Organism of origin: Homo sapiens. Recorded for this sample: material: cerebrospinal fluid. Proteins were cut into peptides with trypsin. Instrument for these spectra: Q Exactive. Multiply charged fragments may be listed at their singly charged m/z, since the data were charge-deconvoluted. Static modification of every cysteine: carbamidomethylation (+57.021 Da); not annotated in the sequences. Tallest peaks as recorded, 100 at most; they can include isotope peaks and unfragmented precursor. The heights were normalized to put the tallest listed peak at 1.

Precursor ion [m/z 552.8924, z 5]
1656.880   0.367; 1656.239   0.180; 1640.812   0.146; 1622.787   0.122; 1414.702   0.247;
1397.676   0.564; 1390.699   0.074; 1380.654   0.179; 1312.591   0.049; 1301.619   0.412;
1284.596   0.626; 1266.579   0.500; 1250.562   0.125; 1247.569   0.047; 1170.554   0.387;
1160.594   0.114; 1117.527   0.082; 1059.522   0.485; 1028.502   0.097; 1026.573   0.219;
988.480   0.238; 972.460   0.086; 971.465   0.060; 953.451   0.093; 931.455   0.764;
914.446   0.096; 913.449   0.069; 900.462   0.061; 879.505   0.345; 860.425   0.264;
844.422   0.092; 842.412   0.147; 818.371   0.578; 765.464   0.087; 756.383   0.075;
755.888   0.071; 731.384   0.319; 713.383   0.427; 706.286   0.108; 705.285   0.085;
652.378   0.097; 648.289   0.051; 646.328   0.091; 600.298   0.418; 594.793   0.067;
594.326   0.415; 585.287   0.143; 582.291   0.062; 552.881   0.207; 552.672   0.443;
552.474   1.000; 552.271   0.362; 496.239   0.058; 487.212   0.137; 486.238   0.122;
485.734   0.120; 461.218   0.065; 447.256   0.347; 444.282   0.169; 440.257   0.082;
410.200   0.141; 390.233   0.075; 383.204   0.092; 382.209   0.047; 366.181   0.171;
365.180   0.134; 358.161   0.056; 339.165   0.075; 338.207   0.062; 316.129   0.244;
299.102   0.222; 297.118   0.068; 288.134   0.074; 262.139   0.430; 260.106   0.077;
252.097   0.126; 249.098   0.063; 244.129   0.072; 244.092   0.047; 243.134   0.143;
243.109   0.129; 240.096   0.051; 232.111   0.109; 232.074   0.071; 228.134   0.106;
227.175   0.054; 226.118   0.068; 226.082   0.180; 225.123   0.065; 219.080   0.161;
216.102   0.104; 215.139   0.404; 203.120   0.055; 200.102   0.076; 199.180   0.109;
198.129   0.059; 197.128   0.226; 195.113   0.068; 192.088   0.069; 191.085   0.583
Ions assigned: 444.282 is y4 | 1160.594 is y10 | 646.328 is y11++ | 1390.699 is y12 | 652.378 is b6 | 765.464 is b7 | 879.505 is b8 | 440.257 is b8++ | 1026.573 is b9
Peptide: LVRPADINFLACVMECEGKLPSLK [fairly high]
Modified residues: only the fixed ones
Share of listed intensity explained: 7%
Bonds covered: 8 of 23
Protein: Proenkephalin-A (PENK, P01210)
Species: Homo sapiens
Precursor neutral mass: 2759.426 Da